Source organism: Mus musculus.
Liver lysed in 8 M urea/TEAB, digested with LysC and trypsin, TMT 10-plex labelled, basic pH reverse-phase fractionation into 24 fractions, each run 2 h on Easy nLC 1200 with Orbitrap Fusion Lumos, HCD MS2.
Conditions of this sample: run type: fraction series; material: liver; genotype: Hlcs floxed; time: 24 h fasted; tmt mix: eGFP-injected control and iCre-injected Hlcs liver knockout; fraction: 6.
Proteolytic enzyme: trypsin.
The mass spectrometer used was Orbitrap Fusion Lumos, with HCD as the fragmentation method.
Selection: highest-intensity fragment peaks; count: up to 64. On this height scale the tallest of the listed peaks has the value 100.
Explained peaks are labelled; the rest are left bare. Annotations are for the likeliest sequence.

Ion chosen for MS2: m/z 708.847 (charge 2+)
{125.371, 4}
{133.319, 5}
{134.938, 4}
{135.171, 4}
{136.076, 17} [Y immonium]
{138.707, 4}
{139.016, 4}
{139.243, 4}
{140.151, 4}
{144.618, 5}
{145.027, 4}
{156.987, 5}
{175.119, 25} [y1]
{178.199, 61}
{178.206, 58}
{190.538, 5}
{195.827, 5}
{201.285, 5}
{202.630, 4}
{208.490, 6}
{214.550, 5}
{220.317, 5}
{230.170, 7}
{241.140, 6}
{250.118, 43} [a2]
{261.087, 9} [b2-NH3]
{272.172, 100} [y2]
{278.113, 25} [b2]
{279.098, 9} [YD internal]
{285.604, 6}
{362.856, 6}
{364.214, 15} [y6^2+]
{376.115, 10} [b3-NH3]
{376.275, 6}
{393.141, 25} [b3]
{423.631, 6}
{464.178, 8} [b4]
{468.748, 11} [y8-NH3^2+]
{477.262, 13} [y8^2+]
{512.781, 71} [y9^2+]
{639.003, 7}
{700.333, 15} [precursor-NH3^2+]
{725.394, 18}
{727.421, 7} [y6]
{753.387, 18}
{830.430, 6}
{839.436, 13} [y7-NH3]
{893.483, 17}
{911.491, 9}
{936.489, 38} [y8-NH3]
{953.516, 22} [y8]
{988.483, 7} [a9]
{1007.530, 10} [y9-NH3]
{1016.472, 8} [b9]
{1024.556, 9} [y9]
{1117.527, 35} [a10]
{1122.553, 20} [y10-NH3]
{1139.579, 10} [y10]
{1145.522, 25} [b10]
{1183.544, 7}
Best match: NYDAPEAVREPR (confident, 99%)
Mods: none; Molecular formula: C60H93N19O21; Cleavages seen: 7 of 11; Species: Mus musculus; Order not fixed by the main ion series: N1-Y2, P5-E6, A7-R9